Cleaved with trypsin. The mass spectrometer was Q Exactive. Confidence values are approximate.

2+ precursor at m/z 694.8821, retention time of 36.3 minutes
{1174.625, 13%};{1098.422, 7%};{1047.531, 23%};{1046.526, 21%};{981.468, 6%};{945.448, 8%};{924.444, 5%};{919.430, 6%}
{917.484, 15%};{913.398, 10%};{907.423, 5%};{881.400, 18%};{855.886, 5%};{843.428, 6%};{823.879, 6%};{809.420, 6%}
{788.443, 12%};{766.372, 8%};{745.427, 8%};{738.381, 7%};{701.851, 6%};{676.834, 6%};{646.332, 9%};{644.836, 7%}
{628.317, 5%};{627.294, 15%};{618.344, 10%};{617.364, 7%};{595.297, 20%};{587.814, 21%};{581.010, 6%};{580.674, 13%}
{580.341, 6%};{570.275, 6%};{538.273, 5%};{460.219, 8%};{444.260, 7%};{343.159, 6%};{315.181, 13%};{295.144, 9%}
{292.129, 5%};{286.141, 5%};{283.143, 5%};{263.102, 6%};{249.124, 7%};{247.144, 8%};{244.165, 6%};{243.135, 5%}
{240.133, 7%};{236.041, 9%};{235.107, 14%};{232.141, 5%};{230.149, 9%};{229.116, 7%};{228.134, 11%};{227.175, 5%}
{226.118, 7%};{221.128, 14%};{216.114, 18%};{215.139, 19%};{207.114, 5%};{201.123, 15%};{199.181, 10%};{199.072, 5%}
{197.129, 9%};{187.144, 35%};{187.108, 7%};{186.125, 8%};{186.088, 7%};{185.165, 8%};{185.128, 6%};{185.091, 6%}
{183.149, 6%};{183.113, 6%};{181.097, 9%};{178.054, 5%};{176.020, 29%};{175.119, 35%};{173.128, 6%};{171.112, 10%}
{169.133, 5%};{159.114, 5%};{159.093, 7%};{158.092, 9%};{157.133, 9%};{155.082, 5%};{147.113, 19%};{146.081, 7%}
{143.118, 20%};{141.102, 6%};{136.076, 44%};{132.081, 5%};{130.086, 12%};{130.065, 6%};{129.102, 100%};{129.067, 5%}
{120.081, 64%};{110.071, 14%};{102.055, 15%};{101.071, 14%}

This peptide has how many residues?
12 residues long.

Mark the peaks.
187.144  a2
175.119  y1
1047.531  y9 13C
587.814  y10(2+)
1046.526  y9
215.139  b2
917.484  y8
102.055  immonium E
1174.625  y10
788.443  y7
158.092  y1-NH3
197.129  b2-H2O
159.093  immonium W

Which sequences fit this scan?
TIKEEGIGSLWR (confidence 99%)

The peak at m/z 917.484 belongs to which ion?
The identity of the m/z 917.484 peak is y8: the last 8 residues (EGIGSLWR), charge 1+.